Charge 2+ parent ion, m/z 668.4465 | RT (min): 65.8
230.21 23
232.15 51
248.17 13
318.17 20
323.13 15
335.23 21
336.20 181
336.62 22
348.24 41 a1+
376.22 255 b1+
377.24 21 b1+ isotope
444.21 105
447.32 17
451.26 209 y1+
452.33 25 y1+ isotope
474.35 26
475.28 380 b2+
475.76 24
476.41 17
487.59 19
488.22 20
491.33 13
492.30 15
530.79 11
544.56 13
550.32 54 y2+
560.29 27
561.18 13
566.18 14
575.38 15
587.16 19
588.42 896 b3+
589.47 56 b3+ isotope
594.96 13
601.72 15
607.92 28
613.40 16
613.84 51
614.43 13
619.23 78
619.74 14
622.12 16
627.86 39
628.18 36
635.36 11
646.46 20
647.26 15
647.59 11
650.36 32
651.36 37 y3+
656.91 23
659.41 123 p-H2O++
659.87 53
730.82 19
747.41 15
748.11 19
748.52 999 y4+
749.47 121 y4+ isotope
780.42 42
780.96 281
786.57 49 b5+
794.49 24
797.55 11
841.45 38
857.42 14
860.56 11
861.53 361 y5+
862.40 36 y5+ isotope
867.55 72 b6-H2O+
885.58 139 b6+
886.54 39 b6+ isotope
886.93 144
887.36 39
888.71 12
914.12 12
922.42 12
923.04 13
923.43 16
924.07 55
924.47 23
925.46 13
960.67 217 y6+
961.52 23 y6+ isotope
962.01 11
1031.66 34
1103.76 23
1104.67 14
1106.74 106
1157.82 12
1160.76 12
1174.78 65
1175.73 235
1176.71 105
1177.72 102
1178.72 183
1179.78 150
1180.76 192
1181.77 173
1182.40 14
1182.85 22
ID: (tmtpro)-AVLPTVK(tmtpro) (almost certain)
PTMs: a TMTpro tag on the N-terminus and a TMTpro tag on K7
Molecular formula: C50[13C]14H112N10[15N]4O15
Precursor mass error: +0.1 ppm
Explained intensity: 55%
Protein's organism: Streptomyces formicae
Precursor neutral mass: 1334.878 Da

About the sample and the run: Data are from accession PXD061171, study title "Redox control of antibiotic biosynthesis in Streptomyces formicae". Taxon: Streptomyces formicae. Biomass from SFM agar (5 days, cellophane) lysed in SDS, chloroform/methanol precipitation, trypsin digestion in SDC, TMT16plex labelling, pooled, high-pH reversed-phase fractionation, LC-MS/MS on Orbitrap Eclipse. The sample: material: whole-cell biomass; medium: SFM agar; time: 5 days growth. Protein digestion was performed with trypsin. The measurements used Orbitrap Eclipse as the mass spectrometer and CID for fragmentation. Fragments were measured at unit resolution, so match them within 0.5 m/z.